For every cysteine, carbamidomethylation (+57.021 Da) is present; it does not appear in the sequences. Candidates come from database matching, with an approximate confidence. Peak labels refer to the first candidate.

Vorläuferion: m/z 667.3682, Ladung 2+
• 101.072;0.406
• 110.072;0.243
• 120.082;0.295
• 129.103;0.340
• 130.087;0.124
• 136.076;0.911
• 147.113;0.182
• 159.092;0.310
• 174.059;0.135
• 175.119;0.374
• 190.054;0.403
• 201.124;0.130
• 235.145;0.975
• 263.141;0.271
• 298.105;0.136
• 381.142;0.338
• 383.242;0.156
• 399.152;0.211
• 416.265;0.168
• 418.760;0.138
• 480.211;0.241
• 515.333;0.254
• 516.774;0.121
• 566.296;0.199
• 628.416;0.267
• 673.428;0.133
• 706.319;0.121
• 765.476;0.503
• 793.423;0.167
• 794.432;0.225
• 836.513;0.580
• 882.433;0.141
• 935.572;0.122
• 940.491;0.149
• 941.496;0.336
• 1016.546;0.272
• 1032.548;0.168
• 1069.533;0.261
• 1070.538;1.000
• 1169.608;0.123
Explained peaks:
- y8, 836.513
- y7, 765.476
- y1, 175.119
- b4-H2O, 381.142
- y6, 628.416
- y5, 515.333
- imm. H, 110.072
- b5-H2O, 480.211
- b4, 399.152
- y4, 416.265
- y7^2, 383.242
- y8^2, 418.760
- b3, 298.105
- b7, 706.319
Hits:
1. EN(-17.03)ATVAHLVGALR	likely

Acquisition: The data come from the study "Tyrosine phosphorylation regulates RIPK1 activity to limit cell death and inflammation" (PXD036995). The sample comes from Homo sapiens. Conditions of this sample: strain: HEK293T; material: cells; genotype: overexpression of Flag-tagged human RIPK1; treatment: anti-Flag pull-down of Flag-RIPK1; extract: anti-Flag immunoprecipitate, in-gel tryptic digest. The proteins underwent trypsin digestion. Peptides were fragmented with HCD and the spectra were recorded on Orbitrap Fusion.